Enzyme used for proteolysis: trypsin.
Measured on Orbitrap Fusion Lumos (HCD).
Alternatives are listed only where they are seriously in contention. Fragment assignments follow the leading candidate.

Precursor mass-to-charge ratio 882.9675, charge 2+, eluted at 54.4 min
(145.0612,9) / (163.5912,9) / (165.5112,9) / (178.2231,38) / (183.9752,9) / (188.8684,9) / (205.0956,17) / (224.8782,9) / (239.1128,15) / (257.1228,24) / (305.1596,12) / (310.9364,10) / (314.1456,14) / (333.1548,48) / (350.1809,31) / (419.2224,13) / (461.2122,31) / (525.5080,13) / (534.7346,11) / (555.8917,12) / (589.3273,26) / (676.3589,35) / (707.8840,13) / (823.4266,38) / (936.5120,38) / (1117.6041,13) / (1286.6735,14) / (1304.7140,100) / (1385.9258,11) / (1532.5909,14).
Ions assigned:
ion	m/z
int SG	145.0612
b2	205.0956
int QQ	257.1228
a3	305.1596
int GQQ	314.1456
b3	333.1548
y5	419.2224
b4	461.2122
y7	589.3273
y8	676.3589
y15-H2O++	707.8840
y9	823.4266
y10	936.5120
y14	1304.7140
Putative peptide: FGQQPATVLFSGLSGAGK
Estimated probability: 0.90
Elemental formula: C80H125N21O24
Precursor error: -0.1 ppm
Matched intensity: 65%
Bonds covered: 8 of 17
Neutral mass: 1763.920 Da
Residues the ladder does not order: F1-G2, P5-V8, G12-L13, S14-K18